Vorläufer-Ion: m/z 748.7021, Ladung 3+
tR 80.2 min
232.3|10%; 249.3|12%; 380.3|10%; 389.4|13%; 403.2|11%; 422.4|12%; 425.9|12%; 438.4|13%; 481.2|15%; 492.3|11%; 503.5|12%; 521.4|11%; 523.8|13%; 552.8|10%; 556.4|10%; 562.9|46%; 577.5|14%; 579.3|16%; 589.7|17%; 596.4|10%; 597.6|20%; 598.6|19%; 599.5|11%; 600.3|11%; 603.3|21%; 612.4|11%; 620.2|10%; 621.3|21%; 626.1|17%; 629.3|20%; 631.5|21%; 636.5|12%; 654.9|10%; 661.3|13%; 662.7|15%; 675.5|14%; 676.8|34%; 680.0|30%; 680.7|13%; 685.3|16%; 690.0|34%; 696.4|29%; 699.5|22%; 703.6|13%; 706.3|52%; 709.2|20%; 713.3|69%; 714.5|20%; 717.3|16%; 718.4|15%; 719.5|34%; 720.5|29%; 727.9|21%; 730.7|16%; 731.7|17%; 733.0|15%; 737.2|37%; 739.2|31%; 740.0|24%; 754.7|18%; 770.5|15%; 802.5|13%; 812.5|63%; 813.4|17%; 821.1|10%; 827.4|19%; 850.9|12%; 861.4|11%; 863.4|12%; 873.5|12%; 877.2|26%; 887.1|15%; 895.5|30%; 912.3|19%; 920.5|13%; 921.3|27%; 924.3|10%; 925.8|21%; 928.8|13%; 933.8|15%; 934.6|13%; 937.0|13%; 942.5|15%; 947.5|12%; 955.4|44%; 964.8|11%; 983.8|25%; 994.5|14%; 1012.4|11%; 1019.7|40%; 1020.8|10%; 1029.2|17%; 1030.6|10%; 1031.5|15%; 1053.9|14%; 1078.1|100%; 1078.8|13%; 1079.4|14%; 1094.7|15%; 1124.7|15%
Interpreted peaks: y5 = 492.3, y6 = 621.3, y9 = 920.5, b8 = 713.3, b13 = 1124.7, b13++ = 562.9, b16++ = 706.3, b18++ = 812.5, b19++ = 877.2, b23++ = 1078.1, b5-H2O = 380.3, b22-H2O++ = 1019.7
Best hit: TGPAATTLPDGAAAESLVESSEVA
Probability correct: 0.90
Lower-ranked matches: none close
PTMs: none
Formula: C94H154N24O39
Precursor error: +1.8 ppm
Share of listed intensity explained: 24%
Bonds covered: 7 of 23
Species: Homo sapiens
Measured neutral mass: 2243.084 Da

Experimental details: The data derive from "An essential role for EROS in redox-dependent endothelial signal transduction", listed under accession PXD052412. Species sampled: Homo sapiens. Conditions of this sample: strain: HUVEC; material: cells. The sample was digested using trypsin. MS instrument: LTQ Orbitrap Elite | fragmentation: CID. MS2 resolution: low (0.5 m/z tolerance).